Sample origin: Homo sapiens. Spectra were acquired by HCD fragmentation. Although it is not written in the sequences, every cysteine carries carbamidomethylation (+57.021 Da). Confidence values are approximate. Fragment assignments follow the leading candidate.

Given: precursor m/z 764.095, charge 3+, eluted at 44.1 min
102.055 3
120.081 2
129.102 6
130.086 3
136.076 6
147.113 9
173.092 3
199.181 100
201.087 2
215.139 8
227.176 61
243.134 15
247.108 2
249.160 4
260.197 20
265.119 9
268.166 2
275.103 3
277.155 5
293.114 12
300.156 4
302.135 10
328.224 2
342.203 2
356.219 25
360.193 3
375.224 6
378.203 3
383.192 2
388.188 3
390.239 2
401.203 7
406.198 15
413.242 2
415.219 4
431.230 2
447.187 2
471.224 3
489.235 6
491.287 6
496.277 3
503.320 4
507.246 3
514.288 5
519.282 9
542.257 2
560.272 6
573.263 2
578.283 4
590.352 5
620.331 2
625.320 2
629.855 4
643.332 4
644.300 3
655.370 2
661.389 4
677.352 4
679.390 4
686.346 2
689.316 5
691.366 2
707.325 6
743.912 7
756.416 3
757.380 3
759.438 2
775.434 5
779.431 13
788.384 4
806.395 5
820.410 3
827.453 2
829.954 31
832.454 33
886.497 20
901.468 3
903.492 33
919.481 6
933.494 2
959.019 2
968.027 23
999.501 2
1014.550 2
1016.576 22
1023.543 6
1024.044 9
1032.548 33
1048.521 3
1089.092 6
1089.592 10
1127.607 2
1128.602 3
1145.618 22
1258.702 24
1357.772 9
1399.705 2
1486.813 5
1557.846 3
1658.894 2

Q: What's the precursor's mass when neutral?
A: That works out to 2289.263 Da: (m/z − 1.00728) × 3.

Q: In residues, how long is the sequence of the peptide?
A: 21 amino acid residues.

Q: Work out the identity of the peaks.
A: {"y(1)": 147.113, "y(2)": 260.197, "y(3)": 375.224, "y(4)": 503.320, "y(5)": 590.352, "y(6)": 661.389, "y(7)": 775.434, "y(8)": 832.454, "y(9)": 903.492, "y(10)": 1016.576, "y(11)": 1145.618, "y(12)": 1258.702, "y(12)^2": 629.855, "y(13)": 1357.772, "y(13)^2": 679.390, "y(14)": 1486.813, "y(14)^2": 743.912, "y(15)": 1557.846, "y(15)^2": 779.431, "y(16)": 1658.894, "y(16)^2": 829.954, "y(17)^2": 886.497, "y(18)^2": 968.027, "y(20)^2": 1089.092, "b(2)": 227.176, "b(3)": 356.219, "b(4)": 519.282, "b(8)": 933.494, "y(1)-H2O": 129.102, "y(1)-NH3": 130.086, "y(11)-H2O": 1127.607, "y(18)-H2O^2": 959.019, "y(19)-H2O^2": 1023.543, "y(19)-NH3^2": 1024.044, "b(9)-H2O": 1014.550, "a(2)": 199.181, "a(3)": 328.224, "a(4)": 491.287, "internal-TA": 173.092, "internal-AE": 201.087, "internal-LT": 215.139, "internal-LE": 243.134, "internal-YL-CO": 249.160, "internal-EY-CO": 265.119, "internal-EY-H2O": 275.103, "internal-YL": 277.155, "internal-EY": 293.114, "internal-AEV": 300.156, "internal-TAE": 302.135, "internal-EVL": 342.203, "internal-YLT-H2O": 360.193, "internal-YLT": 378.203, "internal-LEY-H2O": 388.188, "internal-TAEV": 401.203, "internal-LEY": 406.198, "internal-AEVL": 413.242, "internal-LTAE": 415.219, "internal-EYLT": 507.246, "E immonium": 102.055, "Y immonium": 136.076, "y(20)^2+i": 1089.592, "y(11)-H2O+i": 1128.602}

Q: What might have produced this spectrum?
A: ILEYLTAEVLELAGNASKDLK
Estimated confidence: very strong

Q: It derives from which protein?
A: Histone H2A.Z (H2AZ1, P0C0S5), residues 58 to 78; it is shared, with other genes numbering 1.